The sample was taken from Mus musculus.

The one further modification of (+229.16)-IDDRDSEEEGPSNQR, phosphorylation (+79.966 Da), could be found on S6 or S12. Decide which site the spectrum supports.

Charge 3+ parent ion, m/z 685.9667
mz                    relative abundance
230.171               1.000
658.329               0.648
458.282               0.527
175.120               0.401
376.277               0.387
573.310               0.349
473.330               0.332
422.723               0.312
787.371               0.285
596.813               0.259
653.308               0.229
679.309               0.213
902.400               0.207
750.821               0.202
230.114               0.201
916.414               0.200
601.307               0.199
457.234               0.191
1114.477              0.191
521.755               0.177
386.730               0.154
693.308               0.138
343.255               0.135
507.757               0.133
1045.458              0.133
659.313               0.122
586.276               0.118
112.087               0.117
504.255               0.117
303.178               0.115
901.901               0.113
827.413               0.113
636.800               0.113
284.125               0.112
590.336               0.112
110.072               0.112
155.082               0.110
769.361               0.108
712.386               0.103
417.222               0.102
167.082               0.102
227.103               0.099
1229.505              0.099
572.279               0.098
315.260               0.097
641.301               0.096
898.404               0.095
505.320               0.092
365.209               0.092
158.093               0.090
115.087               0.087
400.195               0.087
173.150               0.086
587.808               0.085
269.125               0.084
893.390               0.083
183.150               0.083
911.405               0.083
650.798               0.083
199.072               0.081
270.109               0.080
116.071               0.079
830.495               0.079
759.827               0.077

ion(s): y6 at 658.329, y7 at 787.371 and y8 at 916.414 | fits: S6 | does not fit: S12. The site turns out to be S6: (+229.16)-IDDRDS(+79.97)EEEGPSNQR.

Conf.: very high, 99%
Fragment annotation: 230.17 is tag ion | 658.33 is y6 | 458.28 is b2 | 175.12 is y1 | 573.31 is b3 | 422.72 is b5++ | 787.37 is y7 | 653.31 is prec-H3PO4+++ | 679.31 is b10-H3PO4++ | 750.82 is y13-H3PO4++ | 916.41 is y8 | 601.31 is y5 | 457.23 is b6-H3PO4++ | 1114.48 is y10-H3PO4 | 521.76 is b7-H3PO4++ | 693.31 is y12-H3PO4++ | 343.26 is b1 | 1045.46 is y9 | 586.28 is b8-H3PO4++ | 112.09 is immonium R-NH3 | 504.26 is y4 | 303.18 is y2 | 827.41 is b5-NH3 | 284.13 is int EGP | 155.08 is int GP | 769.36 is y7-H2O | 712.39 is b4-NH3 | 417.22 is y3 | 1229.51 is y11-H3PO4 | 315.26 is a1 | 641.30 is y6-NH3 | 898.40 is y8-H2O | 365.21 is b4++ | 158.09 is y1-NH3 | 400.20 is y3-NH3 | 650.80 is b9-H3PO4++